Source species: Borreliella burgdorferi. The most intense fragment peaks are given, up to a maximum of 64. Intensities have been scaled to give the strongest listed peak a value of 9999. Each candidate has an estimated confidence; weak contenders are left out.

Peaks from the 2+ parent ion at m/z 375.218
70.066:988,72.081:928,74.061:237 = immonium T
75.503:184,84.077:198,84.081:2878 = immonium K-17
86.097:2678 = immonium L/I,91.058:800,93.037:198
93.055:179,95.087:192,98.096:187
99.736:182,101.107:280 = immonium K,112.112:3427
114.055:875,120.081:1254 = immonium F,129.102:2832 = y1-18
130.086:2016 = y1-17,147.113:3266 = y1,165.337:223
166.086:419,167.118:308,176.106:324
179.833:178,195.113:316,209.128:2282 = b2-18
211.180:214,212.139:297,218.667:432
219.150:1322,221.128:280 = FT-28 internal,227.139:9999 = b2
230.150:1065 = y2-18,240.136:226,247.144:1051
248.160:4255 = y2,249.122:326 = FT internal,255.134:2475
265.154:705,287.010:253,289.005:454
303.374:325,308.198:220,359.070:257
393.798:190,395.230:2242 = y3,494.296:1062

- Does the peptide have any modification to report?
  Yes, report acetylation on the N-terminus.

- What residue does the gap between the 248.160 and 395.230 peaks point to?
  Measured gap 147.070 versus residue mass 147.068: a match to phenylalanine (F).

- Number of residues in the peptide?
  Its length is 7 residues.

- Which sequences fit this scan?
  #1 [+42.0106]-LAGAFTK (90%)

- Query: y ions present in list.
  y1, y2 and y3.

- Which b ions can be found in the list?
  b2.

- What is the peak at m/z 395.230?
  m/z 395.230, ion y3, the last 3 residues (FTK), charge 1+.